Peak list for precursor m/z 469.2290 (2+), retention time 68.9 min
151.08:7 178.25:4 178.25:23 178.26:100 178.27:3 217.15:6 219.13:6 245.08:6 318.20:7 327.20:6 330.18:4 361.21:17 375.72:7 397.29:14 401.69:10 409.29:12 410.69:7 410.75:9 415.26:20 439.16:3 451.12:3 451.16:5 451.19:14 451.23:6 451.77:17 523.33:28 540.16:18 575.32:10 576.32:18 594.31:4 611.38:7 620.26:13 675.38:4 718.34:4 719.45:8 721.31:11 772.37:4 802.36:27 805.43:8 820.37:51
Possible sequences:
#1 DEVEFTVV | 0.95
Molecular formula: C42H64N8O16; Share of listed intensity explained: 24%; Cleavages seen: 5 of 7; Protein: Cold shock domain-containing protein E1 (CSDE1, O75534); Precursor neutral mass: 936.443 Da; Residues the ladder does not order: D1-E2, E4-F5
Peak assignments: y2 217.15, y3 318.20, y5 594.31, b2 245.08, b5 620.26, b6 721.31, b7 820.37, y6-H2O 675.38, b7-H2O 802.36
Likely interfering peptide: VQVPVPVTV/2 at m/z 469.29, with y2 219.13, b3 327.20, y4 415.26, b5 523.33, y6 611.38, b7 719.45

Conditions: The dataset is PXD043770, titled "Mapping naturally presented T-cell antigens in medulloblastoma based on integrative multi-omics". The sample originates from Homo sapiens. The sample: material: brain tumor tissue; clinical group: medulloblastoma; extract: HLA class I immunoprecipitation (W6/32). These are peptides measured without any protease digest. Note that the data were acquired on Orbitrap Fusion Lumos with CID fragmentation.